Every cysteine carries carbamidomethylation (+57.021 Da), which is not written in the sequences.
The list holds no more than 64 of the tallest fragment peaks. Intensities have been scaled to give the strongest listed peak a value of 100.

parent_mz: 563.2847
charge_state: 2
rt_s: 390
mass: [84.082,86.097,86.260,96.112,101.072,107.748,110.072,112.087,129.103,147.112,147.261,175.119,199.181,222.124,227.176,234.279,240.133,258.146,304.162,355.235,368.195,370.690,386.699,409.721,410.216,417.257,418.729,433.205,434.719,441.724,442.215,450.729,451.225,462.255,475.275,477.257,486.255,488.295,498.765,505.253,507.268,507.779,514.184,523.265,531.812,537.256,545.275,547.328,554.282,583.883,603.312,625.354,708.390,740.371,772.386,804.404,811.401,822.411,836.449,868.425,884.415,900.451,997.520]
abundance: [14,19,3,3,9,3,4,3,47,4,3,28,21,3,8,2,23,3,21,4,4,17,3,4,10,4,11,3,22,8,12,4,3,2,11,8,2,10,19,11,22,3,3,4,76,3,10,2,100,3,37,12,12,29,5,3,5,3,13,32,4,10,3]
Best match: EKGAHGLEER
Probability: 0.50
Competing matches: EKGAHGIEER 0.50
Leucine and isoleucine cannot be told apart here.
Precursor neutral mass: 1124.555 Da
Identified fragments (first sequence): Imm-K-NH3 84.082 | Imm-L/I 86.097 | Imm-H 110.072 | Imm-R-NH3 112.087 | y1 175.119 | b2-H2O 240.133 | b2 258.146 | y2 304.162 | b4-H2O 368.195 | y6²⁺ 370.690 | y3 433.205 | y8²⁺ 434.719 | y9²⁺ 498.765 | b5-H2O 505.253 | b5 523.265 | parent-H2O²⁺ 554.282 | y5 603.312 | y6 740.371 | b8-H2O 804.404 | y7 811.401 | b8 822.411 | y8 868.425
Probable co-eluting peptide: ILQM(ox)HANKR (2+), giving b2 227.176 | b3 355.235 | y3 417.257 | y4 488.295 | y5 625.354 | y6 772.386 | y7 900.451

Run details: Peptides were generated by digestion with trypsin.